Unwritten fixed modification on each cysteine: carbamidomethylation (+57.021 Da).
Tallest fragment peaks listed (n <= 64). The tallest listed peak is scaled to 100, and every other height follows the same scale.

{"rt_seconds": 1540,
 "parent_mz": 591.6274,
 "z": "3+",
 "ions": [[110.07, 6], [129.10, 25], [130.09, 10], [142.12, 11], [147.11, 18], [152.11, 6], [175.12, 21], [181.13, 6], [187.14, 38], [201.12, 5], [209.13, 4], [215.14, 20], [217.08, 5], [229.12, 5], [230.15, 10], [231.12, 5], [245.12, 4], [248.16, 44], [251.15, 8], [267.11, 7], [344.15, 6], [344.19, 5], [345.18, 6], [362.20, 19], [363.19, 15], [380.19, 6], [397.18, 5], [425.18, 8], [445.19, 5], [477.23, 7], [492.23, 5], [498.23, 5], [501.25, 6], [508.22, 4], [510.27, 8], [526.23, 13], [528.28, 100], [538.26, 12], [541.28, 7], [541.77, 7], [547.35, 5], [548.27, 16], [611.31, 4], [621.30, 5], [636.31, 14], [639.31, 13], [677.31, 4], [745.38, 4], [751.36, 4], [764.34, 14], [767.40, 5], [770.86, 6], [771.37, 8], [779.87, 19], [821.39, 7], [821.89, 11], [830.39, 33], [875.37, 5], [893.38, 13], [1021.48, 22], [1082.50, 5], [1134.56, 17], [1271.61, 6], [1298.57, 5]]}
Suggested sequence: ITGTEHLKESEADNTK 0.99
Theoretical neutral mass: 1771.8588 Da
Precursor error: +0.9 ppm
Explained intensity: 62%
Taxon: Homo sapiens
Measured neutral mass: 1771.860 Da
Labelled peaks: 110.07 imm H, 129.10 y1-H2O, 130.09 y1-NH3, 147.11 y1, 187.14 a2, 215.14 b2, 217.08 ES internal, 230.15 y2-H2O, 248.16 y2, 251.15 HL internal, 267.11 EH internal, 344.19 y3-H2O, 345.18 y3-NH3, 362.20 y3, 380.19 EHL internal, 425.18 GTEH internal, 477.23 y4, 548.27 y5, 611.31 a6, 621.30 b6-H2O, 636.31 y11++, 639.31 b6, 677.31 y6, 751.36 y13++, 764.34 y7, 770.86 y14-H2O++, 771.37 y14-H2O++ isotope, 779.87 y14++, 821.39 y15-H2O++, 821.89 y15-NH3++, 830.39 y15++, 875.37 y8-H2O, 893.38 y8, 1021.48 y9, 1134.56 y10, 1271.61 y11

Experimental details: The biological material was derived from Homo sapiens. Experimental condition: clinical group: histologically normal; time: adult; material: gallbladder; extract: basic reversed-phase peptide fractionation; method: basic reversed-phase fractionation, LTQ Orbitrap Elite; fraction: 19. Ions fragmented via HCD.